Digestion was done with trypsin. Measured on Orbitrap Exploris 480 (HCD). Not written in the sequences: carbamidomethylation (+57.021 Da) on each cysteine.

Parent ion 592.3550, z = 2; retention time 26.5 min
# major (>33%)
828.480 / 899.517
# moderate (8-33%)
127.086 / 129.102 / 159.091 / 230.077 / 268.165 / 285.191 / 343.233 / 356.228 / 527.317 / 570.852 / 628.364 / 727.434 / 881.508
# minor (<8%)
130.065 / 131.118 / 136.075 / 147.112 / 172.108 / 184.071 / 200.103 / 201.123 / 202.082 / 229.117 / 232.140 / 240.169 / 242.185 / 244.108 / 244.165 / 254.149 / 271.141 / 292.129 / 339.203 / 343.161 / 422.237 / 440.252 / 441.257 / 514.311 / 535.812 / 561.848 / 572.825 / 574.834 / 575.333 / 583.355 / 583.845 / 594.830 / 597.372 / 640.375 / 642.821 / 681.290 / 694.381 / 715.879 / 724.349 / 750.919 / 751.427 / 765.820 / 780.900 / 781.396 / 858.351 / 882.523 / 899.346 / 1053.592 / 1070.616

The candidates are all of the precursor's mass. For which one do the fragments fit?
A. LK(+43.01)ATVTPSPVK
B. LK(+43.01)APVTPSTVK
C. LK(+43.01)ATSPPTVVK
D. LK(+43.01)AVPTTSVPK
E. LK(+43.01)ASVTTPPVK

A = LK(+43.01)ATVTPSPVK.

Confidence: good
Identified fragments: 129.102 y1-H2O; 147.112 y1; 201.123 internal-TV; 268.165 b2-NH3; 285.191 b2; 339.203 b3-NH3; 343.233 y3; 356.228 b3; 440.252 b4-NH3; 441.257 y9-H2O++; 527.317 y5; 535.812 y10++; 583.845 precursor-NH3++; 628.364 y6; 727.434 y7; 828.480 y8; 881.508 y9-H2O; 899.517 y9; 1053.592 y10-NH3; 1070.616 y10